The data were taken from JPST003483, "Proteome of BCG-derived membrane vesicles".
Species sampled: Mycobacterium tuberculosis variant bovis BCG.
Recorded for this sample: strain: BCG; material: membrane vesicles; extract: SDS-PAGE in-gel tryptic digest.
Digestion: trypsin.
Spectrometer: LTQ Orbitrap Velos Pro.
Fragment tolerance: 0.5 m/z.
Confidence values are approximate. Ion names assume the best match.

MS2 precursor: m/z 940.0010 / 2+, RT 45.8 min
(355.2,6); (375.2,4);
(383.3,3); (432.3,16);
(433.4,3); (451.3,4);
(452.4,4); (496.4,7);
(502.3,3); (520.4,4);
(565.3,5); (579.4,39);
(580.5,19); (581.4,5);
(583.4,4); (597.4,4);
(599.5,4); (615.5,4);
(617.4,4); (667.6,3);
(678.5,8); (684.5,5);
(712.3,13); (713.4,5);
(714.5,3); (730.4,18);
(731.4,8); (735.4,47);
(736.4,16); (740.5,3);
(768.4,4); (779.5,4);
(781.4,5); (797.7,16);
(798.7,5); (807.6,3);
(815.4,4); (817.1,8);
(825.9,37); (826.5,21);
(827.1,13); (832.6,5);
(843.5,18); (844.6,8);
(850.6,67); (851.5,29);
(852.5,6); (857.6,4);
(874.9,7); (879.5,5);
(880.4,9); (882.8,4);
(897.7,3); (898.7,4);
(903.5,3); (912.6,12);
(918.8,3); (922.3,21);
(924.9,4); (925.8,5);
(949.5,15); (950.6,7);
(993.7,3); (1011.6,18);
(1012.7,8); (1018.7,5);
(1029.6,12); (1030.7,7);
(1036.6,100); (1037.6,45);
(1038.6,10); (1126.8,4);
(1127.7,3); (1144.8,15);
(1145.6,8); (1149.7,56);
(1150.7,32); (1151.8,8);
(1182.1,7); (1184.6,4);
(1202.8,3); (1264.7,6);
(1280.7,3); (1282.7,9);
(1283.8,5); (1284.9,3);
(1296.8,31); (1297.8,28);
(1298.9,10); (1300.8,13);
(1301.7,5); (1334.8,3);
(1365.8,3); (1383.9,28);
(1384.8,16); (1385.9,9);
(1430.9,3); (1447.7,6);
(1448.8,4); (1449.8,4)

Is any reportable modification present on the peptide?
No, none to report.

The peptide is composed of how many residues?
Its length is 18 residues.

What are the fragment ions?
375.2 (y3+); 432.3 (y4+); 579.4 (y5+); 678.5 (y6+); 735.4 (y7+); 850.6 (y8+); 949.5 (y9+); 1036.6 (y10+); 1149.7 (y11+); 1296.8 (y12+); 1383.9 (y13+); 797.7 (y15++); 825.9 (y16++); 383.3 (b4+); 496.4 (b5+); 583.4 (b6+); 730.4 (b7+); 843.5 (b8+); 1029.6 (b10+); 1144.8 (b11+); 1300.8 (b13+); 1447.7 (b14+); 832.6 (y8-H2O+); 1018.7 (y10-H2O+); 1365.8 (y13-H2O+); 817.1 (y16-H2O++); 565.3 (b6-H2O+); 712.3 (b7-H2O+); 912.6 (b9-H2O+); 1011.6 (b10-H2O+); 1282.7 (b13-H2O+); 355.2 (a4+); 815.4 (a8+); 433.4 (y4+ iso1); 580.5 (y5+ iso1); 731.4 (b7+ iso1); 736.4 (y7+ iso1); 844.6 (b8+ iso1); 851.5 (y8+ iso1); 950.6 (y9+ iso1); 1012.7 (b10-H2O+ iso1); 1030.7 (b10+ iso1); 1037.6 (y10+ iso1); 1145.6 (b11+ iso1); 1150.7 (y11+ iso1); 1283.8 (b13-H2O+ iso1); 1297.8 (y12+ iso1); 1301.7 (b13+ iso1); 1384.8 (y13+ iso1); 1448.8 (b14+ iso1)

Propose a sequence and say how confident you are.
- IDGPLSFLSVDGVFGSLR 0.99

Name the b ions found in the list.
b4, b5, b6, b7, b8, b10, b11, b13 and b14.